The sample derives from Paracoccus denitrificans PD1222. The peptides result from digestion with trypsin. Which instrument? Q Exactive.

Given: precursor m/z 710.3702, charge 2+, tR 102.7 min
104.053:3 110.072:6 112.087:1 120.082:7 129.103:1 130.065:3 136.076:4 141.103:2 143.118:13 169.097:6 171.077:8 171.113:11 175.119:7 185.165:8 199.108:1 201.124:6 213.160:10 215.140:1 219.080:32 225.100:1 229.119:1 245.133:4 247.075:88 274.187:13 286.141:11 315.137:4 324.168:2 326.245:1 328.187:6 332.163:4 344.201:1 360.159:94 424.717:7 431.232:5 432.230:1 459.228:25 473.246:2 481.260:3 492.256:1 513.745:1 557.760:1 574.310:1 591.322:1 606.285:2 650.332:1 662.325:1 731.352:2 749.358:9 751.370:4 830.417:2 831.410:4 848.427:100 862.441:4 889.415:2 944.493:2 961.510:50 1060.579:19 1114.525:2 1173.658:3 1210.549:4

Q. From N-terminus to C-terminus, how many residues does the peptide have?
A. It contains 12 residues.

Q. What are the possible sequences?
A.
1) DMLVLPTNFDRV (prob. 99%)

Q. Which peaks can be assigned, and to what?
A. imm(M) at 104.053; imm(R-NH3) at 112.087; imm(F) at 120.082; PT-CO internal at 171.113; LV-CO internal at 185.165; PT internal at 199.108; LV internal at 213.160; a2 at 219.080; ML internal at 245.133; b2 at 247.075; y2 at 274.187; LVL internal at 326.245; a3 at 332.163; MLV internal at 344.201; b3 at 360.159; y7^2 at 424.717; a4 at 431.232; b4 at 459.228; y8^2 at 481.260; y5 at 650.332; PTNFDR internal at 731.352; y6 at 751.370; y7-H2O at 830.417; y7 at 848.427; y8-NH3 at 944.493; y8 at 961.510; y9 at 1060.579; y10 at 1173.658

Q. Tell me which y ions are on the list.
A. y2, y5, y6, y7, y8, y9 and y10.